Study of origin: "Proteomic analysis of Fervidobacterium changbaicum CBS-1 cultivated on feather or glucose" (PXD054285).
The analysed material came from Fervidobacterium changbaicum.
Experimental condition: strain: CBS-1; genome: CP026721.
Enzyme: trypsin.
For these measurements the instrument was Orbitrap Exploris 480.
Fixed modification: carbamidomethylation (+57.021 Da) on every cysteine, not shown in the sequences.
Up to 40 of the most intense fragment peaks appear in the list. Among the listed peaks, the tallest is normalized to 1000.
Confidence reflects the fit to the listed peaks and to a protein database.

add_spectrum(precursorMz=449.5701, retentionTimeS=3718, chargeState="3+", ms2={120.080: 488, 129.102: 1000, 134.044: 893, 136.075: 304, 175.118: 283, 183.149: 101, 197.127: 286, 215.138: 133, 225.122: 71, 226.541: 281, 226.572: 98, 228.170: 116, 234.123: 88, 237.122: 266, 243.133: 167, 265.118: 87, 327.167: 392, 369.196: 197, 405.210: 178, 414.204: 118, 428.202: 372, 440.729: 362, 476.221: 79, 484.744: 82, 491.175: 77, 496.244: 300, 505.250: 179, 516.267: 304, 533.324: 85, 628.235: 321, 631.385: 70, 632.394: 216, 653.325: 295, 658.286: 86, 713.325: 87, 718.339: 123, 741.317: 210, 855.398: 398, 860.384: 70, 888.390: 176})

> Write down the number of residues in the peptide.
A total of 12 residues.

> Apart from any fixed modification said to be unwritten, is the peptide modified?
Modified: yes (cyclisation to pyroglutamate on the N-terminus).

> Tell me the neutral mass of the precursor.
By the relation M = (m/z − 1.00728) × 3, M is 1345.688 Da.

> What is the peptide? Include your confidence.
1) [Gln->pyro-Glu]-QLLEAGVHFGHR (almost certain, 99%)

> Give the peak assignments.
120.080 imm F, 175.118 y1, 197.127 a2, 225.122 b2, 327.167 y5++, 369.196 y3, 405.210 y7++, 440.729 y8++, 496.244 y9-H2O++, 505.250 y9++, 516.267 y4, 653.325 y5

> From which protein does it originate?
Small ribosomal subunit protein uS2 (rpsB, A0ABX5QSR8), residues 8 to 19.